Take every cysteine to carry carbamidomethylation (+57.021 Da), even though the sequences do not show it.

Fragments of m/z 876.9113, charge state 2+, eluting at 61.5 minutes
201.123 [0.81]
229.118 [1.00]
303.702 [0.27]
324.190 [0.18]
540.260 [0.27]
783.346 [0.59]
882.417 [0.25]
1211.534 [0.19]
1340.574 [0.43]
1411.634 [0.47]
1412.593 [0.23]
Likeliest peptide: EVIAEDDVVNEYETK
Match confidence: 99%
Formula: C75H117N17O31
Protein: Phosphate-specific transport system accessory protein PhoU (phoU, A0AAX1K416)
Protein positions: 45-59
Taxon: Streptococcus mutans
Measured neutral mass: 1751.808 Da
Peak labels: 201.123 a2+; 229.118 b2+; 324.190 b3-H2O+; 540.260 y4+; 783.346 y6+; 882.417 y7+; 1211.534 y10+; 1340.574 y11+; 1411.634 y12+

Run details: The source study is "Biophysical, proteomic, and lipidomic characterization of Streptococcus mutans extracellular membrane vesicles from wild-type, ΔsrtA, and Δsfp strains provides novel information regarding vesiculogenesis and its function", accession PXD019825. Sample organism: Streptococcus mutans serotype C. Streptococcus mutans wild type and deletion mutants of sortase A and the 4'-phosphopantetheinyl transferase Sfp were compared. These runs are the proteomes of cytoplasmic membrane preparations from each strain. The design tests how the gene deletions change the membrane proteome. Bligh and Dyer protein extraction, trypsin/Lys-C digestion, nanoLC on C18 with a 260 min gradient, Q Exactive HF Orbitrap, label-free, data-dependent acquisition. Sample conditions: material: cytoplasmic membrane; medium: Terleckyj defined medium; genotype: sfp deletion. Proteolysis: trypsin. Data were collected on Q Exactive HF.